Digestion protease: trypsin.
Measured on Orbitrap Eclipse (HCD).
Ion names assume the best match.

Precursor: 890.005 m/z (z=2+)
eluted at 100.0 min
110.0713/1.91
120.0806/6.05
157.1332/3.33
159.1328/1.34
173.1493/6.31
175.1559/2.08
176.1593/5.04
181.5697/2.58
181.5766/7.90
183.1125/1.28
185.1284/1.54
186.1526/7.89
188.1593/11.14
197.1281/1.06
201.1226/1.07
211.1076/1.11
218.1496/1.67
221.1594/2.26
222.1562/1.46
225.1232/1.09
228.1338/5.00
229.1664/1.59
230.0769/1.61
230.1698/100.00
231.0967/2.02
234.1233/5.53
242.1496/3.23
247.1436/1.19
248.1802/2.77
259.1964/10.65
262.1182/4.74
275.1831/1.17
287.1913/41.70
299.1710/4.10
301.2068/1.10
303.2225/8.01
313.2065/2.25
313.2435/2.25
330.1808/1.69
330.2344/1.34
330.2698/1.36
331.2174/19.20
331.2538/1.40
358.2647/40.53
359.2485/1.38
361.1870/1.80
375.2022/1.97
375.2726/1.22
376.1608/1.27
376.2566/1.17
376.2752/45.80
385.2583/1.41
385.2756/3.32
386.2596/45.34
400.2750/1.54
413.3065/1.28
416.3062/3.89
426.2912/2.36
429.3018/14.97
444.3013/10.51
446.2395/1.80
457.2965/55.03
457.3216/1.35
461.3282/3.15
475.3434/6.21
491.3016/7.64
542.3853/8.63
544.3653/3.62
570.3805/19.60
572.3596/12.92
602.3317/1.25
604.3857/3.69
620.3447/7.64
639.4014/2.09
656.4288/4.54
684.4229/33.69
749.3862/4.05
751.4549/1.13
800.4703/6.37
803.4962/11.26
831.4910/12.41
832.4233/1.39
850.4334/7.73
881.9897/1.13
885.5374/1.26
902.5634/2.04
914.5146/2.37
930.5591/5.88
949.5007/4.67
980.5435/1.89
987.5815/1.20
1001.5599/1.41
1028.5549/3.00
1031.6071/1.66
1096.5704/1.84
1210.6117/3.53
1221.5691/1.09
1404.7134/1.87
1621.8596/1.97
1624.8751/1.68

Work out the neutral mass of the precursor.
Computed: 1777.995 Da. Method: (m/z − 1.00728) × 2.

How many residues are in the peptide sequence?
11 amino acid residues.

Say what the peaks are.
{"376.2752": "y1 +K[+229.1629]", "475.3434": "y2 +V", "604.3857": "y3 +E", "751.4549": "y4 +F", "331.2174": "b1 +[+229.1629]-T", "444.3013": "b2 +L", "572.3596": "b3 +Q", "800.4703": "b5 +LD", "914.5146": "b6 +N", "1028.5549": "b7 +N", "358.2647": "y1-H2O", "359.2485": "y1-NH3", "426.2912": "b2-H2O", "303.2225": "a1", "416.3062": "a2", "544.3653": "a3", "120.0806": "Imm-F", "230.1698": "intact tag"}

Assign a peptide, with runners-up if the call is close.
1. [+229.1629]-TLQLDNNFEVK[+229.1629]: 99%
Probably co-isolated: [+229.1629]-GVAINFVTEEDK[+229.1629]/2 at m/z 890.50, with b2 386.2596, b3 457.2965, y2 491.3016, b4 570.3805, y3 620.3447, b5 684.4229, y4 749.3862, b6 831.4910, y5 850.4334, b7 930.5591, y6 949.5007, b8 1031.6071, y7 1096.5704, y8 1210.6117, b11 1404.7134